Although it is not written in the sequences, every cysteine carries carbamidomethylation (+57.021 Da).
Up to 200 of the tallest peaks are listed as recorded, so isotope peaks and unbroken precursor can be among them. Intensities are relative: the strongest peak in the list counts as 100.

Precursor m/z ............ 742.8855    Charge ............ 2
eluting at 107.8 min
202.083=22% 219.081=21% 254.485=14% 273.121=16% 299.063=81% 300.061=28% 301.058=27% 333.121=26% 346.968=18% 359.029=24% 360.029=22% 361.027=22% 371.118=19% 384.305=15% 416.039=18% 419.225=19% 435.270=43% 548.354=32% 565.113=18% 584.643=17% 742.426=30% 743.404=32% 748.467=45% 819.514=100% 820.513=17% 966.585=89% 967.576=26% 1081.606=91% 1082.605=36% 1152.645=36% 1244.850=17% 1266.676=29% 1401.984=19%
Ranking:
1. MSNADFAK[Lactyl]LFLR (high)
Modified residues: lactylation on K8; Theoretical neutral mass: 1483.7493 Da; Precursor error: +4.8 ppm; Matched intensity: 58%; Bond coverage: 8 of 11; Protein match: Spliceosome associated factor 3, U4/U6 recycling protein (SART3, Q15020); Position in protein: 951-962; Measured neutral mass: 1483.756 Da
Matched peaks: 435.270 is y3; 548.354 is y4; 748.467 is y5; 819.514 is y6; 966.585 is y7; 1081.606 is y8; 1152.645 is y9; 1266.676 is y10; 219.081 is b2; 333.121 is b3; 202.083 is internal-SN; 273.121 is internal-SNA; 419.225 is internal-FAK[Lactyl]; 820.513 is y6 M+1; 1082.605 is y8 M+1

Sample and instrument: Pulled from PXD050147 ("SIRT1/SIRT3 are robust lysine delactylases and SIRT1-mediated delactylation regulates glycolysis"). The sample analysed here came from Homo sapiens. Sample conditions: strain: HepG2; material: cells; health: hepatoblastoma; genotype: SIRT1 knockout; extract: lysine lactylation peptide enrichment (pan anti-Kla). Digestion enzyme: trypsin. Data were collected with HCD fragmentation on Q Exactive HF.